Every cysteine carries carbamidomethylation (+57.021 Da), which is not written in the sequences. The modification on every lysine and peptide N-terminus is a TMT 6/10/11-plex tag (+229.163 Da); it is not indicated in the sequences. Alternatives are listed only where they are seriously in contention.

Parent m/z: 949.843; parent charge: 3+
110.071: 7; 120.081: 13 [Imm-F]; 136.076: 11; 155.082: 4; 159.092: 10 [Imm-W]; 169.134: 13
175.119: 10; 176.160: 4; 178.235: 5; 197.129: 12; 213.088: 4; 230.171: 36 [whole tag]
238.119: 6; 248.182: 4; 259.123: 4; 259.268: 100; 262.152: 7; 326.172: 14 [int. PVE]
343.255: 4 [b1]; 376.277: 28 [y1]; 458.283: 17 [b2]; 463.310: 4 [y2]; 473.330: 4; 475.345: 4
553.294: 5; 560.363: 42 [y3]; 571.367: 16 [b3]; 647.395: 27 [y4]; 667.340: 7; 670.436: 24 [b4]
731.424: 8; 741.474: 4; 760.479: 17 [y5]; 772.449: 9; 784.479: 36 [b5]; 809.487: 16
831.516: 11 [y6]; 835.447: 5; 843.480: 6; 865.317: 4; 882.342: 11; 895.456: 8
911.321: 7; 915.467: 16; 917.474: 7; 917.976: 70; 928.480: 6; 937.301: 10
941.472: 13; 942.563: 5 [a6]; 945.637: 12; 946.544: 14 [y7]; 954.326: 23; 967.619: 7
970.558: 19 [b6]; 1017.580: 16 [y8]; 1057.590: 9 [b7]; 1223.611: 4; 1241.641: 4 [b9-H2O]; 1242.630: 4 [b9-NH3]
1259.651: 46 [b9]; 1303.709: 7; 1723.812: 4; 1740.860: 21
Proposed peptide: IDIVNWSSDPVEFVAN(+0.98)ALSPSK
Probability correct: 0.99
Competing matches: n/a
Elemental formula: C124[13C]8H205N27[15N]2O40
Calculated mass: 2846.5108 Da
Matched intensity: 46%
Protein's organism: Bacillus subtilis
Measured neutral mass: 2846.507 Da

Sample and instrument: Source species: Bacillus subtilis PY79. Digestion of the proteins employed trypsin. What were the spectra measured on? Orbitrap Fusion.